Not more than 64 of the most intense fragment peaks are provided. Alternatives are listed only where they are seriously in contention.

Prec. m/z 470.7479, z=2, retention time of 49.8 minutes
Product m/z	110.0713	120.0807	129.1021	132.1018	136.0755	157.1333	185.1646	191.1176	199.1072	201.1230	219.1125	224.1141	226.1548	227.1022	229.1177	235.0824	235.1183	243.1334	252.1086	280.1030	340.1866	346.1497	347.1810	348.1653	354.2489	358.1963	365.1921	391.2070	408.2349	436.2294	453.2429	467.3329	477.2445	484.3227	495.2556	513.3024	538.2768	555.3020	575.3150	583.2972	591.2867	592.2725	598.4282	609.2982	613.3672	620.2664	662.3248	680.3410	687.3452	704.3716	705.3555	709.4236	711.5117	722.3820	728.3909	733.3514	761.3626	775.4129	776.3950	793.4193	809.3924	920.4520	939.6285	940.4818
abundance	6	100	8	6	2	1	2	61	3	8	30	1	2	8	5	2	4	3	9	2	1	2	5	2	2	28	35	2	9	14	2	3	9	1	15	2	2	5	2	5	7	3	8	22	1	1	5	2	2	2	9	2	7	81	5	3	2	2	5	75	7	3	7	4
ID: FALNHPEL
Reliability: near certain
Formula: C44H65N11O12
Calculated monoisotopic mass: 939.4814 Da
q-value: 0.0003
Protein match: Protein NDRG3 (NDRG3, Q9UGV2)
Residues: 147-154
Measured neutral mass: 939.481 Da
Peak identities: F immonium = 120.0807, y6 = 722.3820, y7 = 793.4193, a2 = 191.1176, LNH internal = 365.1921, b2 = 219.1125, y3 = 358.1963, y5 = 609.2982, y4 = 495.2556, ALNH internal = 436.2294, y4-18 = 477.2445, NH internal = 252.1086, y6-17 = 705.3555, PE internal = 227.1022, b7 = 809.3924, y5-18 = 591.2867, y1 = 132.1018, H immonium = 110.0713, y7-17 = 776.3950, b5 = 583.2972, a5 = 555.3020, HP internal = 235.1183, precursor = 940.4818, y5-17 = 592.2725, y2-18 = 243.1334, PE-28 internal = 199.1072, y6-18 = 704.3716, y7-18 = 775.4129, y3-18 = 340.1866, NH-28 internal = 224.1141

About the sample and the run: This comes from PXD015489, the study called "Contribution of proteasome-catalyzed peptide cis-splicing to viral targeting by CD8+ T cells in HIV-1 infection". The sample was prepared from Homo sapiens. Conditions of this sample: strain: C8166; material: T cell line cells; treatment: uninfected; extract: HLA class I-bound peptides (W6/32 immunoprecipitation). Was there a digestion step? No, the peptides were measured without protease treatment. MS used: Orbitrap Fusion Lumos.